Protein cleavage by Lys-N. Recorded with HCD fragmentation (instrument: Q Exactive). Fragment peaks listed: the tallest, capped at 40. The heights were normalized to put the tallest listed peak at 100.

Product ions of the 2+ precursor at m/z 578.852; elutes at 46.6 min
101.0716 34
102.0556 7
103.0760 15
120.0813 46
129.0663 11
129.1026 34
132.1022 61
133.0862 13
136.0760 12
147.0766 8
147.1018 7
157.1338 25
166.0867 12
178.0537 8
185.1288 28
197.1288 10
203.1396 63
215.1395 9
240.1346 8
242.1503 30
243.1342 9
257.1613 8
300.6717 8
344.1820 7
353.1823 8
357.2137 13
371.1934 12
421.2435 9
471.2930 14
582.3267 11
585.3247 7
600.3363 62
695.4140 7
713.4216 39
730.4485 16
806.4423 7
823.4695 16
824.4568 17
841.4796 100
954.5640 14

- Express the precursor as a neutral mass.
  M = (m/z − 1.00728) × 2 = 1155.689 Da.

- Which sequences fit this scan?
  KQTIELQIAL
Posterior probability: 99%
Not ruled out: nothing close

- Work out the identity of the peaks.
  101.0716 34 Q immonium
102.0556 7 E immonium
103.0760 15 ?
120.0813 46 ?
129.0663 11 ?
129.1026 34 ?
132.1022 61 y1
133.0862 13 ?
136.0760 12 ?
147.0766 8 ?
147.1018 7 ?
157.1338 25 ?
166.0867 12 ?
178.0537 8 ?
185.1288 28 y2-H2O
197.1288 10 int(TI-H2O)
203.1396 63 y2
215.1395 9 int(TI)
240.1346 8 b2-NH3
242.1503 30 int(LQ)
243.1342 9 int(IE)
257.1613 8 b2
300.6717 8 b5^2+
344.1820 7 int(TIE)
353.1823 8 int(ELQ-H2O)
357.2137 13 b6^2+
371.1934 12 int(ELQ)
421.2435 9 b7^2+
471.2930 14 b4
582.3267 11 b5-H2O
585.3247 7 ?
600.3363 62 b5
695.4140 7 b6-H2O
713.4216 39 b6
730.4485 16 ?
806.4423 7 ?
823.4695 16 b7-H2O
824.4568 17 b7-NH3
841.4796 100 b7
954.5640 14 b8

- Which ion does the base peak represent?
  At m/z 841.4796: b7, corresponding to the first 7 residues (KQTIELQ), charge 1+.